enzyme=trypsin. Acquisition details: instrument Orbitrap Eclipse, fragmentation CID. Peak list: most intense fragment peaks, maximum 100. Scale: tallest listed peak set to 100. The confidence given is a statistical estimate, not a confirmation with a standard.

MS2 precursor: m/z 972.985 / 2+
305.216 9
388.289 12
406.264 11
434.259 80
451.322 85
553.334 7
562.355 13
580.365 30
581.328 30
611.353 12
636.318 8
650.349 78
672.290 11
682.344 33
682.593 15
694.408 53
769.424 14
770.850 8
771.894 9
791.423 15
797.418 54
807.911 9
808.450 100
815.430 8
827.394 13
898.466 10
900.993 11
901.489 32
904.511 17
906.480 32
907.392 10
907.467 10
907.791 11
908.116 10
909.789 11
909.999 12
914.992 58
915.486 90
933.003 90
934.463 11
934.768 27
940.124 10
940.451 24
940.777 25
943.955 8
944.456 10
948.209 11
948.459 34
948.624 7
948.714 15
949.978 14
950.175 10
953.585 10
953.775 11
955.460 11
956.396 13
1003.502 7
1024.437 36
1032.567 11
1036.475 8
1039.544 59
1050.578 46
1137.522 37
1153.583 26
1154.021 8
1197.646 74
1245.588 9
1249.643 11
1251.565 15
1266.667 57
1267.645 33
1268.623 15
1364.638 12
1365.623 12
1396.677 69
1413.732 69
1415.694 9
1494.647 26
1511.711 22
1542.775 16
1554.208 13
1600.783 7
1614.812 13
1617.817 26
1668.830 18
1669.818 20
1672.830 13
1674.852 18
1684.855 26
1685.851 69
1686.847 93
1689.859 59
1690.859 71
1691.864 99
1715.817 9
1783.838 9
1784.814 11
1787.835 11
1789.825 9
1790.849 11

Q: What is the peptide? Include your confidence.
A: (tmtpro)-EFS(ph)FEINNEK(tmtpro) [very strong, 99%]

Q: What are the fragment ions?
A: [(305.216, "intact tag"), (406.264, "a1"), (434.259, "b1"), (451.322, "y1"), (553.334, "a2"), (562.355, "y2-18"), (580.365, "y2"), (581.328, "b2"), (650.349, "b3-98"), (694.408, "y3"), (791.423, "y4-17"), (797.418, "b4-98"), (808.450, "y4"), (904.511, "y5-17"), (1024.437, "b5"), (1032.567, "y6-18"), (1039.544, "b6-98"), (1050.578, "y6"), (1137.522, "b6"), (1153.583, "b7-98"), (1197.646, "y7"), (1251.565, "b7"), (1266.667, "y8-98"), (1364.638, "y8"), (1396.677, "b9-98"), (1413.732, "y9-98"), (1494.647, "b9"), (1511.711, "y9")]

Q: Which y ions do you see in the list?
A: y1, y2, y3, y4, y6, y7, y8 and y9.

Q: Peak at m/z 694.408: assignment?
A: Assignment for m/z 694.408: y3, i.e. the last 3 residues (NEK), charge 1+.

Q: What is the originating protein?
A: Uncharacterized protein (PF3D7_1464500, Q8IKJ2), residues 1610 to 1619.

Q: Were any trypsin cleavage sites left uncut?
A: No.